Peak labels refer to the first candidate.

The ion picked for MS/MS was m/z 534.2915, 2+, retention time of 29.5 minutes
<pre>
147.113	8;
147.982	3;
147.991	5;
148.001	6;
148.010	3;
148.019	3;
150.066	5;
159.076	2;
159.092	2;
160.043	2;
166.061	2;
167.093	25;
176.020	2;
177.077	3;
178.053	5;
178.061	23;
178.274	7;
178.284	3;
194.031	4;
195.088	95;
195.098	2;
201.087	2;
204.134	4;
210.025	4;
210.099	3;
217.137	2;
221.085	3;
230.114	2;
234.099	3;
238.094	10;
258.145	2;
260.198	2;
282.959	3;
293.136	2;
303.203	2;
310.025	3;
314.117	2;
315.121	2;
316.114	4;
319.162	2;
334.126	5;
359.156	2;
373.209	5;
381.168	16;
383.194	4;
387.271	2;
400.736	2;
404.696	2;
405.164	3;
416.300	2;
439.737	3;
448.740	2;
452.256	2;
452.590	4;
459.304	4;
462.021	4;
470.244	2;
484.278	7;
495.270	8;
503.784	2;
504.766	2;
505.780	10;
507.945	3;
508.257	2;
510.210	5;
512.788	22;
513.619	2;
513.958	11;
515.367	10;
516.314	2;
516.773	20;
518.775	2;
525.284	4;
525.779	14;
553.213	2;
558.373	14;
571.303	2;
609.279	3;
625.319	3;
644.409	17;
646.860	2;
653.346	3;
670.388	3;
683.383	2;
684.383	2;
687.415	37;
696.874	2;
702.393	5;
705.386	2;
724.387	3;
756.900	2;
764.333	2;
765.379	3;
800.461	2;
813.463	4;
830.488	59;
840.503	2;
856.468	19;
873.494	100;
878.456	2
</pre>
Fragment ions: no assignments
Putative peptide: unassigned

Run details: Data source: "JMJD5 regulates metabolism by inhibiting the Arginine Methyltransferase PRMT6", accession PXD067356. The study's record names Homo sapiens and Mus musculus. Sample details: genotype: JMJD5 wild type. Enzymatic digestion was performed using trypsin. The peptide ions were fragmented by HCD; the mass spectrometer was Orbitrap Fusion Lumos.